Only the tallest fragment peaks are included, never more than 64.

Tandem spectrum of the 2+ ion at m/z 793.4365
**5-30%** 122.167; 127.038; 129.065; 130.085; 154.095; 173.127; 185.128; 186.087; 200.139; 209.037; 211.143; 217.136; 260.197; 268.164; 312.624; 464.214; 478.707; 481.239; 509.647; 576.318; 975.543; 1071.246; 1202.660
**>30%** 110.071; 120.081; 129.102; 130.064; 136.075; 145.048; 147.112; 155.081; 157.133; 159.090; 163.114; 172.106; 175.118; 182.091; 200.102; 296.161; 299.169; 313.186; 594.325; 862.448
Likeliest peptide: QALANLLTNAVQAMK
Est. probability: 0.99
Mods: none; Mass error: -4.6 ppm; Explained intensity: 37%; Bonds covered: 7 of 14; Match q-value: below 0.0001; Source protein: histidine kinase (NITMOv2_4093, A0A0K2GHQ3); Neutral mass: 1584.858 Da; Order taken from the database: Q1-A2, N5-L6, T8-A10, V11-M14
Explained peaks: {"147.112": "y1", "576.318": "y5", "862.448": "y8", "975.543": "y9", "1202.660": "y11", "200.102": "b2", "313.186": "b3", "129.102": "y1-H2O", "130.085": "y1-NH3", "182.091": "b2-H2O", "296.161": "b3-NH3", "481.239": "b5-NH3", "594.325": "b6-NH3", "172.106": "a2"}

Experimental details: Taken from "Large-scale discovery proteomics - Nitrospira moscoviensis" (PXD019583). Sample species: Nitrospira moscoviensis. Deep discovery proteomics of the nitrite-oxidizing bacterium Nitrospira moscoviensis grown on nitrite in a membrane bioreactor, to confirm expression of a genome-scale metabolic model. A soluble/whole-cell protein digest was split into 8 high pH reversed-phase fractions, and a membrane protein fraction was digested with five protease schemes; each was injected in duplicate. The proteins had been digested by trypsin. Mass spectrometer: Q Exactive.